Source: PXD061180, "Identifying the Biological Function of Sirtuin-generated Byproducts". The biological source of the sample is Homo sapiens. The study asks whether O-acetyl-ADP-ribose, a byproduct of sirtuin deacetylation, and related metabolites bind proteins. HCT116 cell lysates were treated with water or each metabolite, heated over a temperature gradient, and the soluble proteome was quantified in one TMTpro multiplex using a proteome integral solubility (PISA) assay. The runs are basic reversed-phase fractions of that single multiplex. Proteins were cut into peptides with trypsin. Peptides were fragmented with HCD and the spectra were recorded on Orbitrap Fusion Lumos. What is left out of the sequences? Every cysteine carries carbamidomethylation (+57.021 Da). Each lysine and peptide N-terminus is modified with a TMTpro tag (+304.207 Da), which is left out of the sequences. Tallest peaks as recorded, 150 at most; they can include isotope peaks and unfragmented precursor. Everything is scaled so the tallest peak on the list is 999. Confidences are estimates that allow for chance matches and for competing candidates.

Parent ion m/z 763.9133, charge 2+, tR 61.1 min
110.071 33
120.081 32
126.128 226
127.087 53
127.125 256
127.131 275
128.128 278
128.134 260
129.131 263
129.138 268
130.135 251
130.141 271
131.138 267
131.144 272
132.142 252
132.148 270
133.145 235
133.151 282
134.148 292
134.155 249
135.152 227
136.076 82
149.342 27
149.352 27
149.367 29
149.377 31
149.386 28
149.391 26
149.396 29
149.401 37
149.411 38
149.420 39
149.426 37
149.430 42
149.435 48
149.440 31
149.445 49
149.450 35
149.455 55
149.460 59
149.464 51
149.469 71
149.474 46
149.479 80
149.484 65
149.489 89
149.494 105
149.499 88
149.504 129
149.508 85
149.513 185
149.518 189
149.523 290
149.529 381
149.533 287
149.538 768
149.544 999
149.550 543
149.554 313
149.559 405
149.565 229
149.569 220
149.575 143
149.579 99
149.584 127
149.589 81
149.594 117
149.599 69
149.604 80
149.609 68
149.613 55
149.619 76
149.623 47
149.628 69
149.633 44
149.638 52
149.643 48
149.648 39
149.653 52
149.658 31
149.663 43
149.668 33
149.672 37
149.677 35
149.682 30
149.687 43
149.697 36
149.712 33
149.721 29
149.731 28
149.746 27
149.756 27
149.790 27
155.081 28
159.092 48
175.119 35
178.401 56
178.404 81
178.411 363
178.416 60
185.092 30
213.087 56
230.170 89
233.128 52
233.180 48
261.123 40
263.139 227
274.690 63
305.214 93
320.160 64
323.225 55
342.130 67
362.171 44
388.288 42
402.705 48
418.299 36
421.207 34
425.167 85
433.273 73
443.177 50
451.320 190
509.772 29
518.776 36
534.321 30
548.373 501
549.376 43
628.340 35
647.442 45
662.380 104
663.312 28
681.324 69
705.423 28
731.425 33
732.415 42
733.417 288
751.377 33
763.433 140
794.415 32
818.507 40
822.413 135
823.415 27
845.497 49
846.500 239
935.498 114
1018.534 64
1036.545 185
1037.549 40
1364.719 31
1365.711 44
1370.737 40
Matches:
#1 QTQAIPYTGPF - 0.55
Peak assignments: tag reporter = 134.148, b4 = 733.417, tag reporter = 133.151, tag reporter = 128.128, tag reporter = 127.131, tag reporter = 131.144, tag reporter = 130.141, tag reporter = 132.148, tag reporter = 129.138, tag reporter = 131.138, tag reporter = 129.131, tag reporter = 128.134, tag reporter = 127.125, tag reporter = 132.142, tag reporter = 130.135, tag reporter = 134.155, b5 = 846.500, tag reporter = 133.145, y2 = 263.139, tag reporter = 135.152, tag reporter = 126.128, b3 = 662.380, tag ion = 305.214, Imm-Y = 136.076, b1 = 433.273, y6 = 681.324, y3 = 320.160, a5 = 818.507, y4 = 421.207, y7 = 794.415, Imm-F = 120.081, b2 = 534.321, y6-H2O = 663.312, a4 = 705.423